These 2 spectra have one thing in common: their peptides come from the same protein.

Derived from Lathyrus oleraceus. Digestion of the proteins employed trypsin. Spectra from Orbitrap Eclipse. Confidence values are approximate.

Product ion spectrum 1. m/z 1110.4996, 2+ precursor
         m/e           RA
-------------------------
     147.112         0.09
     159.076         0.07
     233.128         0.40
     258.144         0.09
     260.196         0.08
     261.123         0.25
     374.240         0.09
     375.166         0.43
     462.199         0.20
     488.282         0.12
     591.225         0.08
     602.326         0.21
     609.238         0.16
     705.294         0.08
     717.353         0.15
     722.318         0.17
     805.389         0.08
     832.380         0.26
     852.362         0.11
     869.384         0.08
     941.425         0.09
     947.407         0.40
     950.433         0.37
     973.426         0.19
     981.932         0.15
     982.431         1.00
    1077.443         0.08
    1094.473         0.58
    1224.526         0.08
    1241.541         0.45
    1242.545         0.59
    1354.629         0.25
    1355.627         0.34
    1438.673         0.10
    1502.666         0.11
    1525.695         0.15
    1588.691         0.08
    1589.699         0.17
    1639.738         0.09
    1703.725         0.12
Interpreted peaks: y1 +K (147.11); y2 +I (260.20); y3 +N (374.24); y4 +N (488.28); y5 +N (602.33); y6 +D (717.35); y7 +D (832.38); y8 +D (947.41); y9 +F (1094.47); y10 +F (1241.54); y11 +L (1354.63); y13 +SM[Oxidation] (1588.69); y16++ +PYN (981.93); b2 +TG (159.08); b3 +V (258.14); y9-NH3 (1077.44); y10-NH3 (1224.53); y16-NH3++ (973.43); int PYN (375.17); int PYNS (462.20); int PYNSM[Oxidation]L (722.32); y10 M+1 (1242.55); y11 M+1 (1355.63)
Peptide matches:
* TGVPYNSM[Oxidation]LFFDDDNNNIK (99%)

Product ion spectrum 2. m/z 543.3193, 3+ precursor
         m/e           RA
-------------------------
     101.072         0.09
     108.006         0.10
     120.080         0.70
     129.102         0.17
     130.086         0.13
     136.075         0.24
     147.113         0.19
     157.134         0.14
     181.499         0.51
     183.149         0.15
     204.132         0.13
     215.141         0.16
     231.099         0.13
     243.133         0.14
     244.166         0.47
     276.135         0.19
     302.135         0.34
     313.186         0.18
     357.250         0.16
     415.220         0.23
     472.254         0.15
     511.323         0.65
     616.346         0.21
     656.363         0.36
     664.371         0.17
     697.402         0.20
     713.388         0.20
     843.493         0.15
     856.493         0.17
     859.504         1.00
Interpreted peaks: y1 +K (147.11); y2 +P (244.17); y3 +L (357.25); y8 (859.50); b2 +TE (231.10); b3 +A (302.14); b4 +L (415.22); b6 +QL (656.36); y1-H2O (129.10); y1-NH3 (130.09); int FQ (276.14); int ALQ (313.19); Imm-Q (101.07); Imm-F (120.08)
Peptide matches:
* TEALQLIGAFQVLPK (99%)

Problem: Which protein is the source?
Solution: Magnesium-dependent phosphatase 1 (KIW84_072597, A0A9D4VLE2, Pisum sativum).

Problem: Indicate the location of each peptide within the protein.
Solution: TEALQLIGAFQVLPK (9-23), TGVPYNSMLFFDDDNNNIK (115-133).

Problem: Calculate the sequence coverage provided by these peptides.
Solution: 34 of 176 amino acid residues (19%).